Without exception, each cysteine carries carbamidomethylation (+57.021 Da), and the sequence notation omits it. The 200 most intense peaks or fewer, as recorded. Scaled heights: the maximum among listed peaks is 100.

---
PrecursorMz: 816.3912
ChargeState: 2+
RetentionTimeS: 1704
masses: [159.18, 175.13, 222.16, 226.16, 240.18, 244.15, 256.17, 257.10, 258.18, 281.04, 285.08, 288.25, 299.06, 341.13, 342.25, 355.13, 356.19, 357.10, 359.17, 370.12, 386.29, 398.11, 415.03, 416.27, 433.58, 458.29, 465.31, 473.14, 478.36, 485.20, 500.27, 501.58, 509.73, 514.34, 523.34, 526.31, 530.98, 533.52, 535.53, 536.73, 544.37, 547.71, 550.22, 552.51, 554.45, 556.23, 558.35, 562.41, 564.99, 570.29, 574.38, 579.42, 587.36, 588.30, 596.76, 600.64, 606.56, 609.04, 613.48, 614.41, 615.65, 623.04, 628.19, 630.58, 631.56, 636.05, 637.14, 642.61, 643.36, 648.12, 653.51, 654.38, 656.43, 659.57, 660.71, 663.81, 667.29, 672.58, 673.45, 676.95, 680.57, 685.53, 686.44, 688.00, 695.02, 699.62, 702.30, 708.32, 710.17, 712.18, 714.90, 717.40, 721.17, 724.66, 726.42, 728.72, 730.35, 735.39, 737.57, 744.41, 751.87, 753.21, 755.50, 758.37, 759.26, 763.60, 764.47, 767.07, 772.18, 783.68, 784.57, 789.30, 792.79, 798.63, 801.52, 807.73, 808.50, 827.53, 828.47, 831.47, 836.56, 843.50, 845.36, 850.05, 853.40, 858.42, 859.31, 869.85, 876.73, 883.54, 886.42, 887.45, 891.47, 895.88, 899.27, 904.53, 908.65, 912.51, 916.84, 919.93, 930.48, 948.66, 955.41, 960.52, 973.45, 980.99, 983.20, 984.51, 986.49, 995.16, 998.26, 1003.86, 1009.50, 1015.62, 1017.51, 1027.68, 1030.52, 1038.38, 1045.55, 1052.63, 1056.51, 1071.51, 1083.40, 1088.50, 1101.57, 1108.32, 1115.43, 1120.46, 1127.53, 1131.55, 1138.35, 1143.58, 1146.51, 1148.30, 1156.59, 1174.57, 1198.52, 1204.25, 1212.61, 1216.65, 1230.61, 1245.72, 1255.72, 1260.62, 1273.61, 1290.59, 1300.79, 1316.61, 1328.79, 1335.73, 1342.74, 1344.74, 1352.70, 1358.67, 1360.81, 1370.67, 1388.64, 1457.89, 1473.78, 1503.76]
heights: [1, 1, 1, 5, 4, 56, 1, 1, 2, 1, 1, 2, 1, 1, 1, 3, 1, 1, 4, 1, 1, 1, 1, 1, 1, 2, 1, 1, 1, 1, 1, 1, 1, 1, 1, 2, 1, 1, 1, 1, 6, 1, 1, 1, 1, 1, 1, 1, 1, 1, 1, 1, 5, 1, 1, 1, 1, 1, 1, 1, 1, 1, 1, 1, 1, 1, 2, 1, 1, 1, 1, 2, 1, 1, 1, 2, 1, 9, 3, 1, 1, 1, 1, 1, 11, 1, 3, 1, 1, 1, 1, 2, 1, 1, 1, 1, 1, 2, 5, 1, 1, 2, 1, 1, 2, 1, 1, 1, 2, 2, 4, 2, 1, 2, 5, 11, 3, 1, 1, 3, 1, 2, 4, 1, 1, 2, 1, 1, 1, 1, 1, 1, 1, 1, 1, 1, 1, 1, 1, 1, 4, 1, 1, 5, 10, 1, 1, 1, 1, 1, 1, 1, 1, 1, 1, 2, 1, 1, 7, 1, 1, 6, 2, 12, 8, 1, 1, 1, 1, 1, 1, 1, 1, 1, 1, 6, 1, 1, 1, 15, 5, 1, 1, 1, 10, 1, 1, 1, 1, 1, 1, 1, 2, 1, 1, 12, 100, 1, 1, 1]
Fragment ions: {"226.16": "y2-H2O+", "244.15": "y2+", "359.17": "y3+", "458.29": "y4+", "544.37": "b5+", "587.36": "y5+", "588.30": "y5+ iso1", "672.58": "b6+", "673.45": "b6+ iso1", "695.02": "b12++", "702.30": "y6+", "737.57": "y12++", "784.57": "b7-NH3+", "801.52": "b7+", "807.73": "precursor-H2O++", "831.47": "y7+", "930.48": "b8+", "960.52": "y8+", "1045.55": "b9+", "1071.51": "y9-NH3+", "1088.50": "y9+", "1174.57": "b10+", "1216.65": "y10+", "1273.61": "b11+", "1370.67": "b12-H2O+", "1388.64": "b12+"}
Best hit: SAEKKQEEDEVDPK
ID confidence: 0.99
Runners-up: nothing close
Modifications: none; Theoretical neutral mass: 1630.7686 Da; Precursor error: -0.5 ppm; Explained intensity: 64%; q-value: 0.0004; Protein match: Parathymosin isoform X1 (PTMS, A0A6J0UNX7); Position in protein: 82-95; Taxon: Pogona vitticeps; Measured neutral mass: 1630.768 Da

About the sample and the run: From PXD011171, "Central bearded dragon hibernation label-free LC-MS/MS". Material from Pogona vitticeps was analysed. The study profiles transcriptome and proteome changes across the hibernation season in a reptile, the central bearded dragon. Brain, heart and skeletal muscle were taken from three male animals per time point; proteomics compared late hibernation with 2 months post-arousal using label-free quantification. The peptides result from digestion with trypsin. Acquisition was done on Orbitrap Fusion Lumos. Expect fragment mass errors of up to 0.5 m/z.